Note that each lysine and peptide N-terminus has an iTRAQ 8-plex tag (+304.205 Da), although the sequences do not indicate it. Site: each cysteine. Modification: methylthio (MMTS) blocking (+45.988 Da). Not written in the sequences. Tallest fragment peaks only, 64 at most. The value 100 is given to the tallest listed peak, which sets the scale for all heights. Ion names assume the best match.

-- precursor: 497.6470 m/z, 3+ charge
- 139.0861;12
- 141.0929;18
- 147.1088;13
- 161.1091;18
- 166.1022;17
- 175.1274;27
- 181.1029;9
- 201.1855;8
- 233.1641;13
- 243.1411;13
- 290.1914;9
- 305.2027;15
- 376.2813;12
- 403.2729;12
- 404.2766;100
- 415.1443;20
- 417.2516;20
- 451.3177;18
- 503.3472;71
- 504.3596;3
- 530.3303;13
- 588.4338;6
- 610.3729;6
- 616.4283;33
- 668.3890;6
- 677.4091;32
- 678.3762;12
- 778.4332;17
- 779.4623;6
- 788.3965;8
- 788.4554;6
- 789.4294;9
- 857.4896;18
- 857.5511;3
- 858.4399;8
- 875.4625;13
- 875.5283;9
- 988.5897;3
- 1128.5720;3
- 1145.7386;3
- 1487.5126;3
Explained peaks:
417.2516 → y3
530.3303 → y4
677.4091 → y5
778.4332 → y6
988.5897 → y8
404.2766 → b1
503.3472 → b2
616.4283 → b3
857.4896 → y7-H2O
376.2813 → a1
588.4338 → a3
Shortlist:
#1 VVLPTFILER: 0.99
Modifications: only the fixed ones
Molecular formula: C64[13C]7H119N16[15N]O17
Theoretical neutral mass: 1489.9175 Da
Mass error: +1.1 ppm
Bonds covered: 7 of 9
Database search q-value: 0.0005
Protein: Oxysterol-binding protein-related protein 9 (OSBPL9, Q96SU4)
Protein positions: 391-400
Taxon: Homo sapiens
Order not shown by the fragments: L8-R10

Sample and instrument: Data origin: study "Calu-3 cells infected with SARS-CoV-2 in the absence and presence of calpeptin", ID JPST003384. Sample species: Homo sapiens. Experimental condition: strain: Calu-3; material: cells. Proteolytic enzyme: trypsin. Data were collected on TripleTOF 5600.